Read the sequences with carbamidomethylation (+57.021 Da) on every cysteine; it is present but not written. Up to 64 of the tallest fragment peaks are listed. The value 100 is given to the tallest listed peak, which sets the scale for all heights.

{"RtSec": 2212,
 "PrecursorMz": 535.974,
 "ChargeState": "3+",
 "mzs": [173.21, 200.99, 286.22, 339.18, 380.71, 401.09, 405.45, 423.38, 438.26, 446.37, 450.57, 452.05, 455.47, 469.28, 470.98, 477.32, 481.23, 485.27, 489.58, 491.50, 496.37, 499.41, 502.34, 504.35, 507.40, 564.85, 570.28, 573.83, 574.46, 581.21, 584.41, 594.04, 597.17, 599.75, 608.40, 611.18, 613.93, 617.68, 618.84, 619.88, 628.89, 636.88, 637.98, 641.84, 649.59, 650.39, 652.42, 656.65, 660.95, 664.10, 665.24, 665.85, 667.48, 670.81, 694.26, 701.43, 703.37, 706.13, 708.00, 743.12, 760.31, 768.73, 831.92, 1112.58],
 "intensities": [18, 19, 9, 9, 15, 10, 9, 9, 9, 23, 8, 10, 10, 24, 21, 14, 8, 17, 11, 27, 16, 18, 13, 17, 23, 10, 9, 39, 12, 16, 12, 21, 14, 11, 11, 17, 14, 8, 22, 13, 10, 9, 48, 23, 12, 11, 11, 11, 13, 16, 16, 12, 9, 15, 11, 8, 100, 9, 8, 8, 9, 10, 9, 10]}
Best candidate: TVMKTGLDSVKSALR
How sure: 99%
Modified residues: none
Molecular formula: C68H124N20O22S
Calculated monoisotopic mass: 1604.8920 Da
Matched intensity: 31%
Cleavages seen: 7 of 14
Protein match: Ryanodine receptor 2 (Ryr2, E9Q401)
Location: 3043-3057
Species: Mus musculus
Stretches of unproven order: T1-V2, T5-L7, S9-V10, S12-R15
Marked peaks:
y4	446.37
y5	574.46
y7	760.31
y7++	380.71
y8++	438.26
y11++	573.83
y12++	637.98
y13++	703.37
b2	200.99
b11++	581.21
a2	173.21

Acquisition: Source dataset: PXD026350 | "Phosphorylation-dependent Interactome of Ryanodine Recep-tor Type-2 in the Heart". Sample organism: Mus musculus. Sample conditions: material: heart ventricle lysate. Proteins were cut into peptides with trypsin. Mass spectrometer: LTQ Orbitrap Discovery. Fragmentation method: CID. Expect fragment mass errors of up to 0.5 m/z.